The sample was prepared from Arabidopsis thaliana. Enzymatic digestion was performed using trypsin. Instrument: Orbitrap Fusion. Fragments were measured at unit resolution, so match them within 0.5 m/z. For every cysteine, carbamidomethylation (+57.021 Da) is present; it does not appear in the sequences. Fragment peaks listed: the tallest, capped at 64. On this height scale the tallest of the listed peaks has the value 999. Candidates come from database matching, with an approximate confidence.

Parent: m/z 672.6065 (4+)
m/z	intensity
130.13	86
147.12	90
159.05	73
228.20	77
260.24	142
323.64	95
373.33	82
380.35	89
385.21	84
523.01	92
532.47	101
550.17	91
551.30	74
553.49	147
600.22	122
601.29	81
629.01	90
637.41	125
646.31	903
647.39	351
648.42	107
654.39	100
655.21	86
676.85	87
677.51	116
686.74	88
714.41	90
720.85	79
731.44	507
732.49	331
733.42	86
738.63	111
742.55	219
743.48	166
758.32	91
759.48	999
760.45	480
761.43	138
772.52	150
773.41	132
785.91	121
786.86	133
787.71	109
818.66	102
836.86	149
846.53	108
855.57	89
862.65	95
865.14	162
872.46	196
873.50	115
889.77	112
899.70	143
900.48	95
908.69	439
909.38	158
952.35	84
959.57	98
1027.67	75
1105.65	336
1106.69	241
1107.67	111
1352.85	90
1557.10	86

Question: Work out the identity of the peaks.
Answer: 130.13 y1-NH3, 147.12 y1, 228.20 a2, 260.24 y2, 323.64 b5++, 373.33 y3, 380.35 b6++, 385.21 b3, 553.49 y11++, 646.31 b5, 647.39 b5 M+1, 676.85 y13++, 731.44 a6, 742.55 y14++, 759.48 b6, 760.45 b6 M+1, 772.52 y8, 785.91 y15++, 836.86 y16++, 865.14 y17++, 872.46 b7, 873.50 b7 M+1, 908.69 y18++, 909.38 b16++, 959.57 b8, 1105.65 y11, 1106.69 y11 M+1, 1352.85 y13

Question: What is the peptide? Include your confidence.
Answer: RVEFNIISGTSMSCPHVSGLAALLK [0.99]

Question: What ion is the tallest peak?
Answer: m/z 759.48 is assigned as b6, that is, the first 6 residues (RVEFNI), charge 1+.

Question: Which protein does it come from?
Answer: Subtilisin-like protease SBT1.7 (SBT1.7, O65351), residues 532 to 556; number of other genes with the same peptide: 4.

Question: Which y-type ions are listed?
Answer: y1, y2, y3, y8, y11, y13, y14, y15, y16, y17 and y18.